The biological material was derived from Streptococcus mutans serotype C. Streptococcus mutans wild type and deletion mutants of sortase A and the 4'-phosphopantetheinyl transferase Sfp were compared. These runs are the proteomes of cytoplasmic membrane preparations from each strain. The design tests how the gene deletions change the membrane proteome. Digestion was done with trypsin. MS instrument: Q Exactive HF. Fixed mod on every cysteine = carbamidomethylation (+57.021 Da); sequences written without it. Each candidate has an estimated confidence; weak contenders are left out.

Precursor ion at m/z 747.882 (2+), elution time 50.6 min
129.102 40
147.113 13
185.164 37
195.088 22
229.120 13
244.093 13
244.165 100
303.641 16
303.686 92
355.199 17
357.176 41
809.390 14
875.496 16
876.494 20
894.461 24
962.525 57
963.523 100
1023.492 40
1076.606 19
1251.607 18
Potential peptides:
1. IDQLMHAVDVEPK [99%]
Formula: C65H107N17O21S | Monoisotopic mass: 1493.7548 Da | Share of listed intensity explained: 45% | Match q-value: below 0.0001 | From protein: Aldehyde-alcohol dehydrogenase (adhE, A0AAX1K2M4) | Location: 829-841 | Neutral mass: 1493.749 Da | Order not fixed by the main ion series: I1-D2, L4-M5, H6-A7, V8-D9, V10-E11
Labelled peaks: 129.102 is y1-18, 147.113 is y1, 229.120 is b2, 244.165 is y2, 355.199 is y3-18, 357.176 is b3, 809.390 is b7, 894.461 is y8, 1023.492 is b9, 1251.607 is b11